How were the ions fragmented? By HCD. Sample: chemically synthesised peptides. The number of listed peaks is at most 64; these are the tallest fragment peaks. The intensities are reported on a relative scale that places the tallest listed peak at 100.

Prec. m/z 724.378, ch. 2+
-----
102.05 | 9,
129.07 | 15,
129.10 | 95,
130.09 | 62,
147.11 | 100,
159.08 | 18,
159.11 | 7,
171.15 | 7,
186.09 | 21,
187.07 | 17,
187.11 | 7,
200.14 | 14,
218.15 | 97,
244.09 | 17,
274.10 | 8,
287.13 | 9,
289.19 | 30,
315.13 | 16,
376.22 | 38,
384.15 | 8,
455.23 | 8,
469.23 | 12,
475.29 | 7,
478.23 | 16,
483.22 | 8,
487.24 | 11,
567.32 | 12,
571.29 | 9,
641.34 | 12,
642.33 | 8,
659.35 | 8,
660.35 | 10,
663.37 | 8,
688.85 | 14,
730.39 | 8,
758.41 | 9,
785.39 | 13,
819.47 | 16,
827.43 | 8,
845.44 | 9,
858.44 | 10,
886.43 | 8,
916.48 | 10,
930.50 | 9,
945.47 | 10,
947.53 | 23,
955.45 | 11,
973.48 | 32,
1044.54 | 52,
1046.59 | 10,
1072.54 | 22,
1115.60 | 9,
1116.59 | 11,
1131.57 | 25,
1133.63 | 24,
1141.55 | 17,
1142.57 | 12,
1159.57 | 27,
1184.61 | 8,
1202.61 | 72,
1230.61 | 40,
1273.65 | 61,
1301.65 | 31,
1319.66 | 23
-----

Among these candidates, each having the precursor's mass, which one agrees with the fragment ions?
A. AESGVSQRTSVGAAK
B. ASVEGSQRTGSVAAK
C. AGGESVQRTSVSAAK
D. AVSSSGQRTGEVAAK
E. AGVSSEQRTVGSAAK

It's C: AGGESVQRTSVSAAK. Series b and y, matched ions: 7 for A, 11 for B, 23 for C, 7 for D and 11 for E.

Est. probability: 0.99
Fragment ions:
147.11 → y1
218.15 → y2
289.19 → y3
376.22 → y4
475.29 → y5
663.37 → y7
819.47 → y8
947.53 → y9
1046.59 → y10
1133.63 → y11
567.32 → y11++
660.35 → y13++
129.07 → b2
186.09 → b3
315.13 → b4
785.39 → b8
886.43 → b9
973.48 → b10
487.24 → b10++
1072.54 → b11
1159.57 → b12
1230.61 → b13
1301.65 → b14
129.10 → y1-H2O
130.09 → y1-NH3
200.14 → y2-H2O
930.50 → y9-NH3
1116.59 → y11-NH3
384.15 → b5-H2O
483.22 → b6-H2O
955.45 → b10-H2O
478.23 → b10-H2O++
1141.55 → b12-H2O
571.29 → b12-H2O++
642.33 → b14-H2O++
287.13 → a4
945.47 → a10
1044.54 → a11
1131.57 → a12
1202.61 → a13
1273.65 → a14
159.08 → SA internal
159.11 → SV-CO internal
187.07 → GE internal
187.11 → SV internal
244.09 → GGE internal
274.10 → GES internal
102.05 → imm(E)